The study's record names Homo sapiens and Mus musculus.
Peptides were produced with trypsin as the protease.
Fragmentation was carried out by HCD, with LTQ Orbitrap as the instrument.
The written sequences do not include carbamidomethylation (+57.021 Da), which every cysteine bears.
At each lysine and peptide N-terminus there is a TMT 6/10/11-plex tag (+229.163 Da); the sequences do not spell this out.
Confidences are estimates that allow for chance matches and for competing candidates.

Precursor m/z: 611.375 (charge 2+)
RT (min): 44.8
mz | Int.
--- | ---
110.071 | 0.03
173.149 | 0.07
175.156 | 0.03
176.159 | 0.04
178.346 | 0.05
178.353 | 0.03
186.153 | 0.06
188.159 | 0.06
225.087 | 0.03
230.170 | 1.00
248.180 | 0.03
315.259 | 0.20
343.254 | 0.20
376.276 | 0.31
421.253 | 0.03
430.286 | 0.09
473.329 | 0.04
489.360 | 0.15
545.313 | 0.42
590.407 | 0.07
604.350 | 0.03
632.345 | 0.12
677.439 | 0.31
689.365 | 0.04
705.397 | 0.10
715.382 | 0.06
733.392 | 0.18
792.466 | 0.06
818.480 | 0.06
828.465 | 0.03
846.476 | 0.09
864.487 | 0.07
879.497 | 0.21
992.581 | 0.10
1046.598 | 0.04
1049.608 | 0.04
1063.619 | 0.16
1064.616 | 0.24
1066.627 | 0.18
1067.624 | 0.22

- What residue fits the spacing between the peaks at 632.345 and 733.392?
  The residue matching the gap of 101.047 is threonine (T), residue mass 101.048.

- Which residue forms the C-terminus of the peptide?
  Lysine, symbol K.

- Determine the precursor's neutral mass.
  M = (m/z − 1.00728) × 2 = 1220.735 Da.

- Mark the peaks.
  376.276  y1+ +K
489.360  y2+ +L
590.407  y3+ +T
677.439  y4+ +S
792.466  y5+ +D
879.497  y6+ +S
343.254  b1+ +L
430.286  b2+ +S
545.313  b3+ +D
632.345  b4+ +S
733.392  b5+ +T
846.476  b6+ +L
715.382  b5-H2O+
828.465  b6-H2O+
315.259  a1+
604.350  a4+
705.397  a5+
818.480  a6+
230.170  whole tag

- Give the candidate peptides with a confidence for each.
  * LSDSTLK [highly likely]
* ISDSTLK [less likely]
Mass alone cannot separate the I and L versions.

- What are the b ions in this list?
  b1, b2, b3, b4, b5 and b6.